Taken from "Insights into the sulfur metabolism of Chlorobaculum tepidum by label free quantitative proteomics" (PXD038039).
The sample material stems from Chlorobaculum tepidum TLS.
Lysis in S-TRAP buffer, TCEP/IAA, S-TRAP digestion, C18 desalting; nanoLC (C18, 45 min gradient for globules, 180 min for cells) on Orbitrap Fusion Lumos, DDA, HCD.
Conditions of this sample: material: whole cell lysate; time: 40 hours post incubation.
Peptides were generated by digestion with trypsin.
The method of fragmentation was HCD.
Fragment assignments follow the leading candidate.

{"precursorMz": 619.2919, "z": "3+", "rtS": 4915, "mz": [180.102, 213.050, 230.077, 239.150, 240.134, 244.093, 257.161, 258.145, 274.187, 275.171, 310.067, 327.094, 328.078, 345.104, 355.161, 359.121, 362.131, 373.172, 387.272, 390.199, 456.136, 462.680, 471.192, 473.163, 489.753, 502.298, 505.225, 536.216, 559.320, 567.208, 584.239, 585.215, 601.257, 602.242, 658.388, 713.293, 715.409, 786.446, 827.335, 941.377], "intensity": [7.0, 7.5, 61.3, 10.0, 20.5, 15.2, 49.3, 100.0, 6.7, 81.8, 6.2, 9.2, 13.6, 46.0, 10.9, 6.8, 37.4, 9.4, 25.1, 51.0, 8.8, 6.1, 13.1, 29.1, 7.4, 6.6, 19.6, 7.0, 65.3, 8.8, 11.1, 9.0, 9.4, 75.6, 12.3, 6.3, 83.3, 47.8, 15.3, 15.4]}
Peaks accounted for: y2-NH3 (257.161) | y2 (274.187) | internal DEN (359.121) | y3 (387.272) | b8-NH3++ (462.680) | b8++ (471.192) | internal DENN (473.163) | y4 (502.298) | y5 (559.320) | y6 (658.388) | b6 (713.293) | y7 (715.409) | y8 (786.446) | b7 (827.335) | b8 (941.377)
Candidates, best first: {"LM(ox)AHDENNEAGVGDLVR": "near certain"}
PTMs: oxidation on M2 | Theoretical neutral mass: 1854.8530 Da | Precursor mass error: +0.5 ppm | Bond coverage: 10 of 16 | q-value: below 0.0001 | Protein match: Small ribosomal subunit protein uS17 (rpsQ, Q8KAI1) | Position in protein: 50-66 | Organism: Chlorobaculum tepidum | Neutral mass: 1854.854 Da | Order not shown by the fragments: L1-E6, V16-R17